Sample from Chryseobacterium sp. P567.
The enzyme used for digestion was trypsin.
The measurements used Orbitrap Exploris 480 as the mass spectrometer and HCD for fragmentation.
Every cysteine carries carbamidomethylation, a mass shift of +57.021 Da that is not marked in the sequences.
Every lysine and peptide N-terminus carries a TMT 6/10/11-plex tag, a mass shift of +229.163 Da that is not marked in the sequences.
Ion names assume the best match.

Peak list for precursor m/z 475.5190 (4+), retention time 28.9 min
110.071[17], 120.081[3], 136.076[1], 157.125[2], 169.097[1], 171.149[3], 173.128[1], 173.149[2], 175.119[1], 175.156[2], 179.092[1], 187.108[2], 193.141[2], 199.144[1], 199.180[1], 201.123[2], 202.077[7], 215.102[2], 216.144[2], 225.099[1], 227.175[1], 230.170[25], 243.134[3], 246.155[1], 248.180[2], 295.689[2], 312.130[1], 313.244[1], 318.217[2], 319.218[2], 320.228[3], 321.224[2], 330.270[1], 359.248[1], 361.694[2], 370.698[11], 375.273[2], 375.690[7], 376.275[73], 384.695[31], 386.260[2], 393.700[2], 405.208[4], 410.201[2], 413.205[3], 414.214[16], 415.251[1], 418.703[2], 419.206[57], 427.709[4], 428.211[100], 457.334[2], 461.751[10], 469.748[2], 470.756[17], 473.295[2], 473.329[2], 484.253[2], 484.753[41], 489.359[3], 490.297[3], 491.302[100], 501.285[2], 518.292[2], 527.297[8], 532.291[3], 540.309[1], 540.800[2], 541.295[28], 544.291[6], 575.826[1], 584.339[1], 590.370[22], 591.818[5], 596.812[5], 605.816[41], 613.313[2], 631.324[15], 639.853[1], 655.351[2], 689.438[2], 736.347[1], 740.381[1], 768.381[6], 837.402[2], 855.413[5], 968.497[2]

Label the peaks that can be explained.
376.275 -> y1 +K | 491.302 -> y2 +D | 246.155 -> y2^2 | 590.370 -> y3 +V | 295.689 -> y3^2 | 689.438 -> y4 +V | 415.251 -> b2 +AN | 544.291 -> b3 +E | 631.324 -> b4 +S | 768.381 -> b5 +H | 384.695 -> b5^2 | 855.413 -> b6 +S | 428.211 -> b6^2 | 968.497 -> b7 +I | 484.753 -> b7^2 | 541.295 -> b8^2 +I | 605.816 -> b9^2 +E | 655.351 -> b10^2 +V | 359.248 -> y1-17 | 473.295 -> y2-18 | 613.313 -> b4-18 | 375.690 -> b5-18^2 | 837.402 -> b6-18 | 419.206 -> b6-18^2 | 532.291 -> b8-18^2 | 596.812 -> b9-18^2 | 171.149 -> int. VV-28 | 173.128 -> int. SI-28 | 187.108 -> int. VD-28 | 199.144 -> int. VV | 199.180 -> int. II-28 | 201.123 -> int. SI | 215.102 -> int. VD | 225.099 -> int. SH | 227.175 -> int. II | 243.134 -> int. IE | 312.130 -> int. SHS | 110.071 -> Imm-H | 230.170 -> tag ion

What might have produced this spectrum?
ANESHSIIEVVDK
Confidence in the match: 0.99

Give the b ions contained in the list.
b2, b3, b4, b5, b6, b7, b8, b9 and b10.

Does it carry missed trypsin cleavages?
Zero missed sites.